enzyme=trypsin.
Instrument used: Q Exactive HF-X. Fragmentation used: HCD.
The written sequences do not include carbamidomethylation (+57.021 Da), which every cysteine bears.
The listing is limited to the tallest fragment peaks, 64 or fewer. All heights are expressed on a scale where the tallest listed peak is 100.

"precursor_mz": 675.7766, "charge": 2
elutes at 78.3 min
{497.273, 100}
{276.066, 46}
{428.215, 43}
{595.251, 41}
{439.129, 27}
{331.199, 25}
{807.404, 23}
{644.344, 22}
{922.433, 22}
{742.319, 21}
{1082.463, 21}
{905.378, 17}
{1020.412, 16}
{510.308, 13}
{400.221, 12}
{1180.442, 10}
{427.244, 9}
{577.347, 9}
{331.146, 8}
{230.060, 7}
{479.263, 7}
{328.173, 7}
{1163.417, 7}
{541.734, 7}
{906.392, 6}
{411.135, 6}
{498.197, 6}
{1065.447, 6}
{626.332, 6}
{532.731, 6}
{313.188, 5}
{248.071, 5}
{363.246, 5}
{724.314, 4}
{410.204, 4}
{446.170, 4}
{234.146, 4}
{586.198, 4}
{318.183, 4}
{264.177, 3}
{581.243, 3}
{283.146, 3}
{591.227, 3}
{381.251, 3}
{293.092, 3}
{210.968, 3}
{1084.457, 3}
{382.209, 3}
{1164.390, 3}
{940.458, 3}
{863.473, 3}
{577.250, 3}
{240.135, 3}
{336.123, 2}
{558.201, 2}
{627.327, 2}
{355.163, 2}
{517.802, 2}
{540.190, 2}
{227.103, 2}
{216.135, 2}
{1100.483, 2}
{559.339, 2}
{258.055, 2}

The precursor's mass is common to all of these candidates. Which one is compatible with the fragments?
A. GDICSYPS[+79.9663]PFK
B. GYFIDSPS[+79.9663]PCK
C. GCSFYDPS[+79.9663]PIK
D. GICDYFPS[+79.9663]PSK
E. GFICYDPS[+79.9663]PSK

Selected: D, GICDYFPS[+79.9663]PSK.

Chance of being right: 0.98
Assigned peaks:
234.146: y2+
331.199: y3+
498.197: y4+
595.251: y5+
742.319: y6+
905.378: y7+
1020.412: y8+
1180.442: y9+
331.146: b3+
446.170: b4+
216.135: y2-H2O+
313.188: y3-H2O+
400.221: y4-H3PO4+
497.273: y5-H3PO4+
644.344: y6-H3PO4+
724.314: y6-H2O+
807.404: y7-H3PO4+
922.433: y8-H3PO4+
1082.463: y9-H3PO4+
1163.417: y9-NH3+
541.734: y9-H3PO4++
591.227: b5-H2O+
248.071: int. CD-CO
276.066: int. CD
439.129: int. CDY
586.198: int. CDYF